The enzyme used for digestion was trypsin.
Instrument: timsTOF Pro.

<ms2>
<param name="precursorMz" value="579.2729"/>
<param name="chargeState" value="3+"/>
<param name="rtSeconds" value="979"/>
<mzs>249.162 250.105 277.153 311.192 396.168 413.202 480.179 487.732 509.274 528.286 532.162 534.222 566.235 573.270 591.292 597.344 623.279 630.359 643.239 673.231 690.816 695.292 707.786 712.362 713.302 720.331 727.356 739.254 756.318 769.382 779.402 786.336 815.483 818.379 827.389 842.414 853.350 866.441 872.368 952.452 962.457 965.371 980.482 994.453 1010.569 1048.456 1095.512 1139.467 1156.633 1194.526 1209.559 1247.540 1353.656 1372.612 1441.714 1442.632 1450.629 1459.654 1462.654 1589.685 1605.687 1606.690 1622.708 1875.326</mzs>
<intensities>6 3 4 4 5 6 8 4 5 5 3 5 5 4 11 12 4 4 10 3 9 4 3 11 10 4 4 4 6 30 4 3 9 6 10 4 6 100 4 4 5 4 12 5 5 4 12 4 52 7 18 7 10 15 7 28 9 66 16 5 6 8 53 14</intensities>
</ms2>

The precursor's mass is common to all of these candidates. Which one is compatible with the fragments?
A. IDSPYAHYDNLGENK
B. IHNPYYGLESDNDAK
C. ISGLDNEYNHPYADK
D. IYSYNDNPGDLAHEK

Candidate D, IYSYNDNPGDLAHEK.

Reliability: 99%
Assignments: y8 (866.441); y13 (1459.654); y14 (1622.708); y7 (769.382); b13-18 (1442.632); y11 (1209.559); y12 (1372.612); y10 (1095.512); y9 (980.482); y5 (597.344); y6 (712.362); int PGDLAH (591.292); y14-17 M+1 (1606.690); b6 (756.318); b7-17 (853.350); y14-17 (1605.687); a2 (249.162); b14 (1589.685); y9-18 (962.457); parent-18(3+) (573.270); b10 (1139.467); b2 (277.153); b5-18 (623.279); b14-18(2+) (786.336)